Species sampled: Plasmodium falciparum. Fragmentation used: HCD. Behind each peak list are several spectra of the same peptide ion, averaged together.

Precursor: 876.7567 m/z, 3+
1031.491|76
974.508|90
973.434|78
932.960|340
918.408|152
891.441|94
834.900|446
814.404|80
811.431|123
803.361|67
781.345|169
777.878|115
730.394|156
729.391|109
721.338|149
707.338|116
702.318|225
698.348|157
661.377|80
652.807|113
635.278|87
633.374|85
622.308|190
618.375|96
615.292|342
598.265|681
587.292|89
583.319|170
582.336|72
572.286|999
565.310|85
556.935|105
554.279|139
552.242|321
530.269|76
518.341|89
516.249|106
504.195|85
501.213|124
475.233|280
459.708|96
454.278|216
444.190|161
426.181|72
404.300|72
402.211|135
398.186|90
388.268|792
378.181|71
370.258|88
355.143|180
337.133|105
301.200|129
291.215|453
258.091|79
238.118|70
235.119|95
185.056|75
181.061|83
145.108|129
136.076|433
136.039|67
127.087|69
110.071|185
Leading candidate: (+144.10)-AADQGDTTSALSTGYAYLDEYK(+144.10)
Match probability: 0.99
Bond coverage: 10 of 21
Peak annotations: immonium Y 136.076, whole tag 145.108, y1 291.215, b3 402.211, y2 454.278, b4 530.269, y3-H2O 565.310, y3 583.319, b5 587.292, y4 698.348, b6 702.318, b7 803.361, y5 811.431, b9-H2O 973.434